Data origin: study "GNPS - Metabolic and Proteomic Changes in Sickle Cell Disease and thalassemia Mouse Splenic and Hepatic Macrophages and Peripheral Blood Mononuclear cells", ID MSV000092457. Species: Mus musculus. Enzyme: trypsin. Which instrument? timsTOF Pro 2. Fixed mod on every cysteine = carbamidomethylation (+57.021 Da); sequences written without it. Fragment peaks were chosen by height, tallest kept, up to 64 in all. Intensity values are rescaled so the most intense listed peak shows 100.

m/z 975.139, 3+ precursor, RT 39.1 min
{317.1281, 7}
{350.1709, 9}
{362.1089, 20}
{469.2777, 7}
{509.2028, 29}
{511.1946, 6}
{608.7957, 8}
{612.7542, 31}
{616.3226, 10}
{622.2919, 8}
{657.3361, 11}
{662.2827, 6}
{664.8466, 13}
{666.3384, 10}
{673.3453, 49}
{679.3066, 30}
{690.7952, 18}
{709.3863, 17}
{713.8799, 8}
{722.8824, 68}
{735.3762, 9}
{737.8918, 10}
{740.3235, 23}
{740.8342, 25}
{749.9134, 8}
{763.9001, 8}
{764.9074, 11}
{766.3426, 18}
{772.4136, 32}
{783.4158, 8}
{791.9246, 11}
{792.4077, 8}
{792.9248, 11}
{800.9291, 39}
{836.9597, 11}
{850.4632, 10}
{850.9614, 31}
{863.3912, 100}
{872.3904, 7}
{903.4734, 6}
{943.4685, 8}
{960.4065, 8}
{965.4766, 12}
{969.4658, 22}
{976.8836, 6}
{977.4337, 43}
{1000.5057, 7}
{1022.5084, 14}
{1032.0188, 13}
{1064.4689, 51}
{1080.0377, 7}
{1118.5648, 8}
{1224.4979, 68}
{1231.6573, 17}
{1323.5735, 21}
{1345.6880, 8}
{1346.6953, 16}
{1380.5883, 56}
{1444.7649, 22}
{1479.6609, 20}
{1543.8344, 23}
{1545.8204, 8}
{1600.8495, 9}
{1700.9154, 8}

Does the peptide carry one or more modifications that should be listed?
Modifications to report: none.

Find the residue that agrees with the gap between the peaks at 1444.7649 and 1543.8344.
Taking the difference yields 99.0695, in agreement with valine (V), residue mass 99.0684.

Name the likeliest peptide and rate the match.
GLNTFLHTSFINVVGVCSNPSGLCSDK
Reliability: 99%

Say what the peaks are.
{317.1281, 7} [internal-GVC]
{350.1709, 9} [none]
{362.1089, 20} [none]
{469.2777, 7} [none]
{509.2028, 29} [y4]
{511.1946, 6} [none]
{608.7957, 8} [none]
{612.7542, 31} [y11^2]
{616.3226, 10} [b11^2]
{622.2919, 8} [y5]
{657.3361, 11} [none]
{662.2827, 6} [y12^2]
{664.8466, 13} [b12-NH3^2]
{666.3384, 10} [none]
{673.3453, 49} [b12^2]
{679.3066, 30} [y6]
{690.7952, 18} [y13^2]
{709.3863, 17} [none]
{713.8799, 8} [b13-H2O^2]
{722.8824, 68} [b13^2]
{735.3762, 9} [none]
{737.8918, 10} [none]
{740.3235, 23} [y14^2]
{740.8342, 25} [none]
{749.9134, 8} [none]
{763.9001, 8} [b14-NH3^2]
{764.9074, 11} [none]
{766.3426, 18} [y7]
{772.4136, 32} [b14^2]
{783.4158, 8} [b7]
{791.9246, 11} [b15-H2O^2]
{792.4077, 8} [b15-NH3^2]
{792.9248, 11} [none]
{800.9291, 39} [b15^2]
{836.9597, 11} [none]
{850.4632, 10} [b16^2]
{850.9614, 31} [none]
{863.3912, 100} [y8]
{872.3904, 7} [none]
{903.4734, 6} [none]
{943.4685, 8} [none]
{960.4065, 8} [y9-NH3]
{965.4766, 12} [b18-NH3^2]
{969.4658, 22} [precursor-NH3^3]
{976.8836, 6} [none]
{977.4337, 43} [y9]
{1000.5057, 7} [none]
{1022.5084, 14} [b19-NH3^2]
{1032.0188, 13} [none]
{1064.4689, 51} [y10]
{1080.0377, 7} [none]
{1118.5648, 8} [b10]
{1224.4979, 68} [y11]
{1231.6573, 17} [b11]
{1323.5735, 21} [y12]
{1345.6880, 8} [b12]
{1346.6953, 16} [none]
{1380.5883, 56} [y13]
{1444.7649, 22} [b13]
{1479.6609, 20} [y14]
{1543.8344, 23} [b14]
{1545.8204, 8} [none]
{1600.8495, 9} [b15]
{1700.9154, 8} [none]

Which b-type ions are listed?
b7, b10, b11, b12, b13, b14, b15 and b16.